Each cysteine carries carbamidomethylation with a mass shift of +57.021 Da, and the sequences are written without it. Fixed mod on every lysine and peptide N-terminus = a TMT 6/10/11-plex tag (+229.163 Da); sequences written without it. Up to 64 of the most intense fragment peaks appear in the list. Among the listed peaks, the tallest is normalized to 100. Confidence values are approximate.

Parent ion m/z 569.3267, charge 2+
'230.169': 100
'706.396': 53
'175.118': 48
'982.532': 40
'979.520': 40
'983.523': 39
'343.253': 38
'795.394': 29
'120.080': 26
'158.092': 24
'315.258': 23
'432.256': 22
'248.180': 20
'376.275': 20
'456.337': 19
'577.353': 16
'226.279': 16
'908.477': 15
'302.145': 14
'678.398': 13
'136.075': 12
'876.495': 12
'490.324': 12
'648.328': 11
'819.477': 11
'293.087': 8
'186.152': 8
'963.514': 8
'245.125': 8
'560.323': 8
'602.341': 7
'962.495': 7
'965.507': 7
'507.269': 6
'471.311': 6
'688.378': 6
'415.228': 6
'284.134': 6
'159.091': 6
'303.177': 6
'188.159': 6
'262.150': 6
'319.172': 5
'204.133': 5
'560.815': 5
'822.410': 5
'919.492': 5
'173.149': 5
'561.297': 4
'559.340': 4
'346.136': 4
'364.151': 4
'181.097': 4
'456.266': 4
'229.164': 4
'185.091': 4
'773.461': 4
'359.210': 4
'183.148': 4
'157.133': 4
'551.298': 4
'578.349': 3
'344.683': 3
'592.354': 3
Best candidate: LFSELGSR
Estimated confidence: secure, 99%
Close rivals: none found
Formula: C48[13C]4H85N12[15N]O15
Precursor error: -0.4 ppm
Bond coverage: 7 of 7
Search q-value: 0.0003
Species: Homo sapiens
Precursor neutral mass: 1136.639 Da
Marked peaks: 120.080 = immonium F, 158.092 = y1-17, 175.118 = y1, 230.169 = tag ion, 245.125 = y2-17, 262.150 = y2, 302.145 = y3-17, 315.258 = a1, 319.172 = y3, 343.253 = b1, 346.136 = internal FSE-18, 364.151 = internal FSE, 415.228 = y4-17, 432.256 = y4, 490.324 = b2, 559.340 = b3-18, 560.323 = p-18(2+), 560.815 = p-17(2+), 561.297 = y5, 577.353 = b3, 648.328 = y6, 678.398 = a4, 688.378 = b4-18, 706.396 = b4, 795.394 = y7, 819.477 = b5, 876.495 = b6

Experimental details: The sample analysed here came from Homo sapiens. enzyme=trypsin. Instrument: Orbitrap Fusion, HCD.